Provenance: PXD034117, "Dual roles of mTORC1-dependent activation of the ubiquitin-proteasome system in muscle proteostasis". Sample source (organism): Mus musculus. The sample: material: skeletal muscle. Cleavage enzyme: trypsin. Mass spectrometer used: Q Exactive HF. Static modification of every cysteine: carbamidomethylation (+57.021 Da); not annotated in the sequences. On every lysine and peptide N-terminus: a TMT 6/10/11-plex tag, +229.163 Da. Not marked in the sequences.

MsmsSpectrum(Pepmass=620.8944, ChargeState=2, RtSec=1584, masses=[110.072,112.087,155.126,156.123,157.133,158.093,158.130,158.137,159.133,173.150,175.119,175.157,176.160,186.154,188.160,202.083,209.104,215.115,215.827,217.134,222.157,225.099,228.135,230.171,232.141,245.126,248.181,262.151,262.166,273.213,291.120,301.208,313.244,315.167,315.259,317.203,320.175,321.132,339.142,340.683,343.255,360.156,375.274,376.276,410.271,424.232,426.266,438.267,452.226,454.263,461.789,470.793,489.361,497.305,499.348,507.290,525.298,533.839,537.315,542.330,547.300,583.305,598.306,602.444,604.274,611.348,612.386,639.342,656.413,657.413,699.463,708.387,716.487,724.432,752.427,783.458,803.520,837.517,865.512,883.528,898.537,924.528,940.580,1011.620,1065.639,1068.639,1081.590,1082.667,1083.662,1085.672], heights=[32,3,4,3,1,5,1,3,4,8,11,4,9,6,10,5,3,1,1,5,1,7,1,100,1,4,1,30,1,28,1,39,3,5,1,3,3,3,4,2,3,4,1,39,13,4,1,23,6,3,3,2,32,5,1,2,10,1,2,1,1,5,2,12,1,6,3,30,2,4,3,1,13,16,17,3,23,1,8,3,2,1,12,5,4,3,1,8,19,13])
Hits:
1. AHSNILK (prob. 0.99)
Modified residues: only the fixed ones
Monoisotopic mass: 1239.7705 Da
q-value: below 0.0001
From protein: MICOS complex subunit Mic60 (Immt, Q8CAQ8)
Measured neutral mass: 1239.774 Da
Interpreted peaks:
110.072,Imm-H
202.083,internal SN
225.099,internal HS
228.135,internal NI
230.171,intact tag
273.213,a1
301.208,b1
315.167,internal SNI
320.175,b4^2+
321.132,internal HSN-H2O
339.142,internal HSN
376.276,y1
410.271,a2
438.267,b2
452.226,internal HSNI
461.789,y6-H2O^2+
470.793,y6^2+
489.361,y2
497.305,a3
507.290,b3-H2O
525.298,b3
602.444,y3
611.348,a4
612.386,parent-NH3^2+
639.342,b4
699.463,y4-NH3
716.487,y4
724.432,a5
752.427,b5
803.520,y5
837.517,a6
865.512,b6
940.580,y6